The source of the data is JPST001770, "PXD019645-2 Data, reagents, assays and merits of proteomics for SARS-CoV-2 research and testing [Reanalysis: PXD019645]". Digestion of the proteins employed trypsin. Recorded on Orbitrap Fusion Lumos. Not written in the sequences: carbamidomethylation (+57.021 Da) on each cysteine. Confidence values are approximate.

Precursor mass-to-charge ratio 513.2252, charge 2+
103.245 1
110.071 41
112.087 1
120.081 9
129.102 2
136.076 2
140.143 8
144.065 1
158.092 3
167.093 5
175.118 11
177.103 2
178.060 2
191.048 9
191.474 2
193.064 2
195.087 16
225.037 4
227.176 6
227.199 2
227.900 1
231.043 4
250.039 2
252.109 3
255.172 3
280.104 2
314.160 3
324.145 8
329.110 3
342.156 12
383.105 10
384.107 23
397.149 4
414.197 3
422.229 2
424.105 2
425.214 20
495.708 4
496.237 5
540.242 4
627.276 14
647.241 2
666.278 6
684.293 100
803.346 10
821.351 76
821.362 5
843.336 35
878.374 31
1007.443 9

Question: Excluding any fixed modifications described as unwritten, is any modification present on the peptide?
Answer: The answer is no.

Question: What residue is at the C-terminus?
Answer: R, arginine.

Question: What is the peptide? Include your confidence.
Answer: FGHGSDYSR
How sure: 99%

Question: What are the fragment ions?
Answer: y1 (175.118), y3 (425.214), y4 (540.242), y5 (627.276), y6 (684.293), y7 (821.351), y8 (878.374), b3 (342.156), y1-17 (158.092), y6-18 (666.278), y7-18 (803.346), b3-18 (324.145), a2 (177.103), a3 (314.160), int(GH-28) (167.093), int(GH) (195.087), int(GHG) (252.109), int(HGSD) (397.149), H immonium (110.071), R-17 immonium (112.087), F immonium (120.081), Y immonium (136.076)

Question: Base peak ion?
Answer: m/z 684.293 = y6; the last 6 residues (GSDYSR), charge 1+.

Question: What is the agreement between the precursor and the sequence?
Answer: Computed m/z 513.2254, giving -0.4 ppm error.